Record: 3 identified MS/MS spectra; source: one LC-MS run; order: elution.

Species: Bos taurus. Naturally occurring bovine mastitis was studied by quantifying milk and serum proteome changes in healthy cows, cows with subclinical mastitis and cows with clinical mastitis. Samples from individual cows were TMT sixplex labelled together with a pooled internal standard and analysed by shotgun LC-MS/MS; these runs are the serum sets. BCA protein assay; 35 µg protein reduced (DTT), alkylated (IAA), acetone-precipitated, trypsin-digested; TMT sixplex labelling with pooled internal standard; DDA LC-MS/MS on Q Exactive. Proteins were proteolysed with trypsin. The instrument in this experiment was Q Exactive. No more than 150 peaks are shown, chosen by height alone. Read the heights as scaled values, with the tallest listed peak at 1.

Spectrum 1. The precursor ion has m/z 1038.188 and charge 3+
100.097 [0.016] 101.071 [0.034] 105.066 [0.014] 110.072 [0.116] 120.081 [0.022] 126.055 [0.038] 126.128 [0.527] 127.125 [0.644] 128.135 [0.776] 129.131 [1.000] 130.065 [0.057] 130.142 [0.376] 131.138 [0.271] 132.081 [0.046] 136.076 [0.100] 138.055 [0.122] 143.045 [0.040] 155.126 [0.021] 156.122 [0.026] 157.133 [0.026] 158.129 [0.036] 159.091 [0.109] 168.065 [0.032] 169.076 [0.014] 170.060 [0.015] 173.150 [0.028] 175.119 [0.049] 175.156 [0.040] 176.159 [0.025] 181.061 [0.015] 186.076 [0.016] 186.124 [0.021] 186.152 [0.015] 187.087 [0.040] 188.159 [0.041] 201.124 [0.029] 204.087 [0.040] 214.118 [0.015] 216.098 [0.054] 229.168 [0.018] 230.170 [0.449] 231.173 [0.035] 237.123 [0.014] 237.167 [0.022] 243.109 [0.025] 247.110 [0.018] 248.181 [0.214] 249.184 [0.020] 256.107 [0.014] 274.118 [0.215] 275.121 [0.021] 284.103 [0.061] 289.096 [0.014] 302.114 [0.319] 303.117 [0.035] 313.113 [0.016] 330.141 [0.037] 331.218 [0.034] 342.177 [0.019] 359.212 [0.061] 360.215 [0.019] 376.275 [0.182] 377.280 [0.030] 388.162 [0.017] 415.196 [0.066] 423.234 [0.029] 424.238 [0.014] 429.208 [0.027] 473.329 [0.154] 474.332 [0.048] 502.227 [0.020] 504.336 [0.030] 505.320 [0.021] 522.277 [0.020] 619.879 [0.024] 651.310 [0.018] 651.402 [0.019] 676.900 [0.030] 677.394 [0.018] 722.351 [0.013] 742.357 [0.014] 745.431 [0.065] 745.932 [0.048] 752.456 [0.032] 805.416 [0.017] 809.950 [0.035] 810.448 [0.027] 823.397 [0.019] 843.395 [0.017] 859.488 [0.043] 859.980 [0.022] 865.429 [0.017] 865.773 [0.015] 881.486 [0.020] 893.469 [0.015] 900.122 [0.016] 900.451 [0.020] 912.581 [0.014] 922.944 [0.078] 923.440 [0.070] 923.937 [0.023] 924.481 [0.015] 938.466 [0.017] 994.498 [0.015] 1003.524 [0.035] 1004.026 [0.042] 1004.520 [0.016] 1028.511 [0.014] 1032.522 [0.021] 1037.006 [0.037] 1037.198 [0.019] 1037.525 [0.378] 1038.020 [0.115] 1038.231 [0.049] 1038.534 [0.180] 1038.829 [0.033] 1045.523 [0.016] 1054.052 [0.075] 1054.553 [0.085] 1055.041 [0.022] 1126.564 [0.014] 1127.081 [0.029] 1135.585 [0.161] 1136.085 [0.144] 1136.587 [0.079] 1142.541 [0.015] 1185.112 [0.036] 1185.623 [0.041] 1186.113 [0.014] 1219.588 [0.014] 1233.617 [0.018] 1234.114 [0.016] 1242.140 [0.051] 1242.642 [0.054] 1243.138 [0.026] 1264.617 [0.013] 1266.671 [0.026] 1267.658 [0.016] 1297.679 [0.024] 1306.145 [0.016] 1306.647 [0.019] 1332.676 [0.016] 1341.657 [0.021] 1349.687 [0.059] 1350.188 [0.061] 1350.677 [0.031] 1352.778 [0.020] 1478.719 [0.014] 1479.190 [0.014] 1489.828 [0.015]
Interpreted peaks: 101.071 [Imm-Q]; 110.072 [Imm-H]; 120.081 [Imm-F]; 126.128 [tag reporter]; 127.125 [tag reporter]; 128.135 [tag reporter]; 129.131 [tag reporter]; 130.142 [tag reporter]; 131.138 [tag reporter]; 136.076 [Imm-Y]; 159.091 [Imm-W]; 186.124 [internal-NV-CO]; 201.124 [internal-LS]; 214.118 [internal-NV]; 216.098 [internal-SQ]; 230.170 [cleaved tag]; 231.173 [cleaved tag M+1]; 243.109 [internal-QN]; 274.118 [a2]; 275.121 [a2 M+1]; 284.103 [b2-H2O]; 289.096 [internal-C[Carbamidomethyl]Q]; 302.114 [b2]; 303.117 [b2 M+1]; 330.141 [internal-SQN]; 342.177 [internal-QNV]; 376.275 [y1]; 377.280 [y1 M+1]; 388.162 [internal-C[Carbamidomethyl]QV]; 415.196 [b3]; 429.208 [internal-SQNV]; 502.227 [b4]; 504.336 [y2]; 619.879 [y6²⁺]; 651.402 [y3]; 676.900 [y7²⁺]; 745.431 [y8²⁺]; 745.932 [y8²⁺ M+1]; 752.456 [y4]; 809.950 [y9²⁺]; 810.448 [y9²⁺ M+1]; 843.395 [b7]; 859.488 [y10²⁺]; 881.486 [y5]; 900.122 [y18³⁺]; 900.451 [y18³⁺ M+1]; 1003.524 [y12²⁺]; 1004.026 [y12²⁺ M+1]; 1004.520 [y12²⁺ M+2]; 1032.522 [precursor-NH3³⁺]; 1045.523 [y13-NH3²⁺]; 1054.052 [y13²⁺]; 1054.553 [y13²⁺ M+1]; 1126.564 [y14-H2O²⁺]; 1127.081 [y14-NH3²⁺]; 1135.585 [y14²⁺]; 1136.085 [y14²⁺ M+1]; 1136.587 [y14²⁺ M+2]; 1185.112 [y15²⁺]; 1185.623 [y15²⁺ M+1]; 1233.617 [y16-NH3²⁺]; 1234.114 [y16-NH3²⁺ M+1]; 1242.140 [y16²⁺]; 1242.642 [y16²⁺ M+1]; 1243.138 [y16²⁺ M+2]; 1349.687 [y18²⁺]; 1350.188 [y18²⁺ M+1]; 1352.778 [y7]; 1489.828 [y8]
Candidates, best first:
1. DWLSQNVYTC[Carbamidomethyl]QVEHNK[TMT6plex]ETFQK[TMT6plex], probability 0.99
Calculated monoisotopic mass: 3111.5490 Da

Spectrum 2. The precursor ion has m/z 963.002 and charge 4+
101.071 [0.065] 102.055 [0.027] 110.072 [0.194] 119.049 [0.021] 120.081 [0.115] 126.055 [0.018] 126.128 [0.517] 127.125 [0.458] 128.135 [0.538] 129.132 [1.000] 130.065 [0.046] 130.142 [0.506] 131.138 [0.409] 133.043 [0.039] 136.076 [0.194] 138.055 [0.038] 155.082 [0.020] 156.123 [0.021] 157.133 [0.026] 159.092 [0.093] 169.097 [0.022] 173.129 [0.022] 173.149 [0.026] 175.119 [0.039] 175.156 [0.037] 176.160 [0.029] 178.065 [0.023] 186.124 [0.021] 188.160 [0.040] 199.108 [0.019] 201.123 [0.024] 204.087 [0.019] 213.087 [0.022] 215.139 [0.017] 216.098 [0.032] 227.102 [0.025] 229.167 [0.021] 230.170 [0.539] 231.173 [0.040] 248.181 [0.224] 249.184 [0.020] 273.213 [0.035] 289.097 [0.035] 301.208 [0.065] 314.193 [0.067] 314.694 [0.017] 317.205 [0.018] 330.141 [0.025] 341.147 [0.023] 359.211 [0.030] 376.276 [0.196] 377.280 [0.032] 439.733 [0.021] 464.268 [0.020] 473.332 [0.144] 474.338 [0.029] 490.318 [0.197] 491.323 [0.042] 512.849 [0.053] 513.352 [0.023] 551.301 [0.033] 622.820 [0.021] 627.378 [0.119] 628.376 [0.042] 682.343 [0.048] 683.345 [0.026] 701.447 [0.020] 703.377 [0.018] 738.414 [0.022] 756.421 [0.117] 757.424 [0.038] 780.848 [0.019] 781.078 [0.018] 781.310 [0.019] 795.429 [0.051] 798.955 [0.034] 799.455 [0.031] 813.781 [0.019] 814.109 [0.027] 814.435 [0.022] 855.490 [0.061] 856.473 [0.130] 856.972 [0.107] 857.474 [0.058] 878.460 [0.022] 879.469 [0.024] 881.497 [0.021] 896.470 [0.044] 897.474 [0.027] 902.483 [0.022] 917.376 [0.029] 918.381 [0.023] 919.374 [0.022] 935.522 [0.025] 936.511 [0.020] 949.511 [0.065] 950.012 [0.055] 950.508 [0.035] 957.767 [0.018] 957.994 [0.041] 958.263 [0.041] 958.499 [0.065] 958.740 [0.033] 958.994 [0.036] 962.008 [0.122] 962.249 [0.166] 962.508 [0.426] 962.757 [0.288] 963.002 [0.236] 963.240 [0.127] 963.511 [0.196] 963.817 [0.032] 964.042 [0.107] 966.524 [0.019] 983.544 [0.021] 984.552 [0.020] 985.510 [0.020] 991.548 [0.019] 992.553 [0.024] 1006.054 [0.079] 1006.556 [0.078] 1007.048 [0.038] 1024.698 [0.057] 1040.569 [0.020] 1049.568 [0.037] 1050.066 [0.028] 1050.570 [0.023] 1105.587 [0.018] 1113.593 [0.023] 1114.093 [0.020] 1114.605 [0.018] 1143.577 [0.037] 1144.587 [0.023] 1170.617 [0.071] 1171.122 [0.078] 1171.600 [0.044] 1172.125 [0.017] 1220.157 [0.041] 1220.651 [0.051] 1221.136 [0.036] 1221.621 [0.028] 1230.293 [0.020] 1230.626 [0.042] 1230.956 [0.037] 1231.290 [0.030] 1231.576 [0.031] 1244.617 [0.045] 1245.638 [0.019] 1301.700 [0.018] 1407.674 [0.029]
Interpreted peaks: 101.071 [Imm-Q]; 102.055 [Imm-E]; 110.072 [Imm-H]; 126.128 [tag reporter]; 127.125 [tag reporter]; 128.135 [tag reporter]; 129.132 [tag reporter]; 130.142 [tag reporter]; 131.138 [tag reporter]; 133.043 [Imm-C(cam)]; 136.076 [Imm-Y]; 159.092 [Imm-W]; 173.129 [internal-LS-CO]; 201.123 [internal-LS]; 215.139 [internal-LT]; 216.098 [internal-SQ]; 230.170 [cleaved tag]; 231.173 [cleaved tag M+1]; 273.213 [a1]; 289.097 [internal-C[Carbamidomethyl]Q]; 301.208 [b1]; 314.193 [y3²⁺]; 314.694 [y3²⁺ M+1]; 330.141 [internal-SQN]; 376.276 [y1]; 377.280 [y1 M+1]; 464.268 [b2]; 490.318 [y2]; 491.323 [y2 M+1]; 551.301 [b3]; 622.820 [y8²⁺]; 627.378 [y3]; 628.376 [y3 M+1]; 682.343 [b4]; 683.345 [b4 M+1]; 703.377 [internal-TEK[TMT6plex]D]; 738.414 [y4-H2O]; 756.421 [y4]; 757.424 [y4 M+1]; 795.429 [b5]; 798.955 [b10²⁺]; 799.455 [b10²⁺ M+1]; 855.490 [y5]; 856.473 [b11²⁺]; 856.972 [b11²⁺ M+1]; 857.474 [b11²⁺ M+2]; 878.460 [b6-H2O]; 879.469 [b6-H2O M+1]; 896.470 [b6]; 897.474 [b6 M+1]; 949.511 [b12²⁺]; 950.012 [b12²⁺ M+1]; 950.508 [b12²⁺ M+2]; 957.994 [precursor-NH3⁴⁺]; 962.249 [precursor⁴⁺]; 962.508 [precursor⁴⁺ M+1]; 962.757 [precursor⁴⁺ M+2]; 963.002 [precursor⁴⁺ M+3]; 966.524 [y6-NH3]; 983.544 [y6]; 984.552 [y6 M+1]; 991.548 [b7-H2O]; 992.553 [b7-H2O M+1]; 1006.054 [b13²⁺]; 1006.556 [b13²⁺ M+1]; 1040.569 [b14-H2O²⁺]; 1049.568 [b14²⁺]; 1050.066 [b14²⁺ M+1]; 1050.570 [b14²⁺ M+2]; 1113.593 [b15²⁺]; 1114.093 [b15²⁺ M+1]; 1143.577 [y7]; 1144.587 [y7 M+1]; 1170.617 [b16²⁺]; 1171.122 [b16²⁺ M+1]; 1220.157 [b17²⁺]; 1220.651 [b17²⁺ M+1]; 1244.617 [y8]; 1301.700 [b18²⁺]; 1407.674 [y9]
Candidates, best first:
1. [TMT6plex]-AYSMLTITEK[TMT6plex]DWLSQNVYTC[Carbamidomethyl]QVEHNK[TMT6plex] selected as M+3, probability 0.99
Calculated monoisotopic mass: 3844.9737 Da

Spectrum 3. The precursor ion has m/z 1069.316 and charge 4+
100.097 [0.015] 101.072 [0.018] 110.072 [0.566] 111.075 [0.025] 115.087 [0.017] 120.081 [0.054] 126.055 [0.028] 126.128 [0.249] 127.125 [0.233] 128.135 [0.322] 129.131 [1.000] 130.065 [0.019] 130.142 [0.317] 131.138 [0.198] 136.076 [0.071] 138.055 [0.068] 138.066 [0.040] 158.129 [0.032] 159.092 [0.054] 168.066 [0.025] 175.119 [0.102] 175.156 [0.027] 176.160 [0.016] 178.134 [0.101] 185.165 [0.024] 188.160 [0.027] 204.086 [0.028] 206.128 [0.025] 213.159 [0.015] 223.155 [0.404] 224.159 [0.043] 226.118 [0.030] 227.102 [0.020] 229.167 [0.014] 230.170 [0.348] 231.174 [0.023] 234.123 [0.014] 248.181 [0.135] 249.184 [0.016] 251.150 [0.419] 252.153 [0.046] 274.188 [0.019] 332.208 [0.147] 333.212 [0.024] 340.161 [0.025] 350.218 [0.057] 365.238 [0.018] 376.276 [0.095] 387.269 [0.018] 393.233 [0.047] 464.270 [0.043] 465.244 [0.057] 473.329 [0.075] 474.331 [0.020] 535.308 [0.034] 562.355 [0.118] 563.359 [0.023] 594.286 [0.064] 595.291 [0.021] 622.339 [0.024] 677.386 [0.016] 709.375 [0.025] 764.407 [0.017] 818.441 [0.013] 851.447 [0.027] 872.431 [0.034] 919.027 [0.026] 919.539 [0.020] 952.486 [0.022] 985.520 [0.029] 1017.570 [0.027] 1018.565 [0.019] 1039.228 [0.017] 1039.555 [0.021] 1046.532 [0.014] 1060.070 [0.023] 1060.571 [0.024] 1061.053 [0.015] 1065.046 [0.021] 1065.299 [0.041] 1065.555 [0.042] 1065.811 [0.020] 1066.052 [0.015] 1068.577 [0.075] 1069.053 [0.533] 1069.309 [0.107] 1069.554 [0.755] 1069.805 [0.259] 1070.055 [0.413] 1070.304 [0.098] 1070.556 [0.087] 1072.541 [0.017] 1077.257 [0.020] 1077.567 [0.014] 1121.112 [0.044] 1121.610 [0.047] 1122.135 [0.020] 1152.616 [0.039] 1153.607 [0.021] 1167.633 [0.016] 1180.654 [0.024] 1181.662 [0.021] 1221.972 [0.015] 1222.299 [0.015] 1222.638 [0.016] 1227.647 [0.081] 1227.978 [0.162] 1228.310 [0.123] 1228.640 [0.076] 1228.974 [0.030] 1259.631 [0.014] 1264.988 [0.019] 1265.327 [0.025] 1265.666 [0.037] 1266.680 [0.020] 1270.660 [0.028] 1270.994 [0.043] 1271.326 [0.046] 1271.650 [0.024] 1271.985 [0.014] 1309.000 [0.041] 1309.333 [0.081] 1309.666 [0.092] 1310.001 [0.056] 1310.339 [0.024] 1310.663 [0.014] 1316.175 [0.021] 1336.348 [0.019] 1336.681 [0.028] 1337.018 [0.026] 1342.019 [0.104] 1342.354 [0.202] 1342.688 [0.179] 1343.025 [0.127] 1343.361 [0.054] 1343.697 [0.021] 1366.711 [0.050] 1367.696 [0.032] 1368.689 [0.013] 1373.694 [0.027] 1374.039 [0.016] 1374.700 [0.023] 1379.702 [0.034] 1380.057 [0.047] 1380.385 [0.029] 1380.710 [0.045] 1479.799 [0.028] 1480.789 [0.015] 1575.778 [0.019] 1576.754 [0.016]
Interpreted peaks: 101.072 [Imm-Q]; 110.072 [Imm-H]; 111.075 [Imm-H M+1]; 120.081 [Imm-F]; 126.128 [tag reporter]; 127.125 [tag reporter]; 128.135 [tag reporter]; 129.131 [tag reporter]; 130.142 [tag reporter]; 131.138 [tag reporter]; 136.076 [Imm-Y]; 175.119 [y1]; 185.165 [internal-LV-CO]; 213.159 [internal-LV]; 223.155 [a2]; 224.159 [a2 M+1]; 226.118 [internal-PQ]; 227.102 [internal-EP]; 230.170 [cleaved tag]; 231.174 [cleaved tag M+1]; 251.150 [b2]; 252.153 [b2 M+1]; 274.188 [y2]; 332.208 [b3-H2O]; 333.212 [b3-H2O M+1]; 340.161 [internal-PQN]; 350.218 [b3]; 387.269 [y3]; 465.244 [b4]; 594.286 [b5]; 595.291 [b5 M+1]; 919.027 [y14²⁺]; 1017.570 [y9]; 1018.565 [y9 M+1]; 1039.228 [y22³⁺]; 1039.555 [y22³⁺ M+1]; 1046.532 [b9]; 1065.046 [precursor-NH3⁴⁺]; 1065.299 [precursor-NH3⁴⁺ M+1]; 1065.555 [precursor-NH3⁴⁺ M+2]; 1065.811 [precursor-NH3⁴⁺ M+3]; 1069.309 [precursor⁴⁺]; 1072.541 [b16-H2O²⁺]; 1121.112 [y17²⁺]; 1121.610 [y17²⁺ M+1]; 1152.616 [y25³⁺]; 1180.654 [y10]; 1181.662 [y10 M+1]; 1227.647 [y27³⁺]; 1227.978 [y27³⁺ M+1]; 1228.310 [y27³⁺ M+2]; 1228.640 [y27³⁺ M+3]; 1270.660 [y28³⁺]; 1270.994 [y28³⁺ M+1]; 1271.326 [y28³⁺ M+2]; 1271.650 [y28³⁺ M+3]; 1309.000 [y29³⁺]; 1309.333 [y29³⁺ M+1]; 1309.666 [y29³⁺ M+2]; 1310.001 [y29³⁺ M+3]; 1342.019 [y30³⁺]; 1342.354 [y30³⁺ M+1]; 1342.688 [y30³⁺ M+2]; 1343.025 [y30³⁺ M+3]; 1366.711 [y12]; 1379.702 [y21²⁺]; 1479.799 [y13]
Candidates, best first:
1. HLVDEPQNLIK[TMT6plex]QNC[Carbamidomethyl]DQFEK[TMT6plex]LGEYGFQNALIVR, probability 0.99
Calculated monoisotopic mass: 4273.2360 Da; Species: Bos taurus